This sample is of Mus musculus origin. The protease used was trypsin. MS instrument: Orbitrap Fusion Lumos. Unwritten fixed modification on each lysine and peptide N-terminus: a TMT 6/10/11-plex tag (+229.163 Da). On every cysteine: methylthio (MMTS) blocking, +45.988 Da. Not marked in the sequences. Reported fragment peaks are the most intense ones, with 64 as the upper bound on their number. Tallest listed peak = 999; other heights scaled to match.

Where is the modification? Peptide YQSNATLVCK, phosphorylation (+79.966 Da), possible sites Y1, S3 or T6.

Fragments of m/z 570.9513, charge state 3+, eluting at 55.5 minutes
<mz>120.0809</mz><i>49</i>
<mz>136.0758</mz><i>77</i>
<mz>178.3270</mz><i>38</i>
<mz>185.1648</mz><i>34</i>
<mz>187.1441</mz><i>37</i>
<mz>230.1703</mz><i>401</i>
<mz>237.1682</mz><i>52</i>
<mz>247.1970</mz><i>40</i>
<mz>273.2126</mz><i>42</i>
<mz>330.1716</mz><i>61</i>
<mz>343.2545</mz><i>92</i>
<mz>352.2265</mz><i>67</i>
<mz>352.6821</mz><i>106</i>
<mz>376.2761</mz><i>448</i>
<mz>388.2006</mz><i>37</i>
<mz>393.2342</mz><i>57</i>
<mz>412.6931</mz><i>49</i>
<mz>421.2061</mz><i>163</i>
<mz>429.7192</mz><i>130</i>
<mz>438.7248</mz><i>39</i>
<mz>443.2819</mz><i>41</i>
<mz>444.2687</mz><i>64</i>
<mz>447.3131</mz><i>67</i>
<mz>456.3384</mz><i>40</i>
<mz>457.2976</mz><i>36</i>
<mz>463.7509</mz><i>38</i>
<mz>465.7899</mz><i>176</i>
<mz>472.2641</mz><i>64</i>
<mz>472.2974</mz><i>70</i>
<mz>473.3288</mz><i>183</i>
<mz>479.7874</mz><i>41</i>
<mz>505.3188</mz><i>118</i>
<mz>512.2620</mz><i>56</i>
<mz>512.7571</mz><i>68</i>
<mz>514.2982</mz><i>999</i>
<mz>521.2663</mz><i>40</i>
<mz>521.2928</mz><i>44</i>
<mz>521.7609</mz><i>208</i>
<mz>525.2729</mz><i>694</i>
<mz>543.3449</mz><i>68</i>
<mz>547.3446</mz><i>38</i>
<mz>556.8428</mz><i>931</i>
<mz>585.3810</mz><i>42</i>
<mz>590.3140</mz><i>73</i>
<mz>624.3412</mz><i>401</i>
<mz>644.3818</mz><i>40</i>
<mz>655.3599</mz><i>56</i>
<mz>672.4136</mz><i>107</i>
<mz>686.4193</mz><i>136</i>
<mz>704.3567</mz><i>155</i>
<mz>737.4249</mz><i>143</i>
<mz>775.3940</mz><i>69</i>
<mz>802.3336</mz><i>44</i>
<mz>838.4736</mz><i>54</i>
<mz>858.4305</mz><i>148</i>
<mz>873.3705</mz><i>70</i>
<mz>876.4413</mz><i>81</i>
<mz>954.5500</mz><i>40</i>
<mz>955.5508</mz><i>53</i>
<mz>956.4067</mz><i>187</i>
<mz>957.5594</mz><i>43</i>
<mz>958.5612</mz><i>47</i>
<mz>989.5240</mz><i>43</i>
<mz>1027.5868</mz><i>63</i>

site: S3 | peptide: YQS[Phospho]NATLVCK. b1 at 393.2342 and b2 at 521.2928 can be matched with the modification on S3, but not with it on Y1. A modification at S3 accounts for b4 at 802.3336, y5 at 838.4736 and b5 at 873.3705, whereas one at T6 does not.

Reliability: 99%
Annotated peaks: 136.0758 = imm. Y | 230.1703 = intact tag | 376.2761 = y1 | 393.2342 = b1 | 521.2928 = b2 | 525.2729 = y2 | 590.3140 = b3-H3PO4 | 624.3412 = y3 | 704.3567 = b4-H3PO4 | 737.4249 = y4 | 775.3940 = b5-H3PO4 | 802.3336 = b4 | 838.4736 = y5 | 873.3705 = b5 | 876.4413 = b6-H3PO4 | 956.4067 = b6-H2O | 989.5240 = b7-H3PO4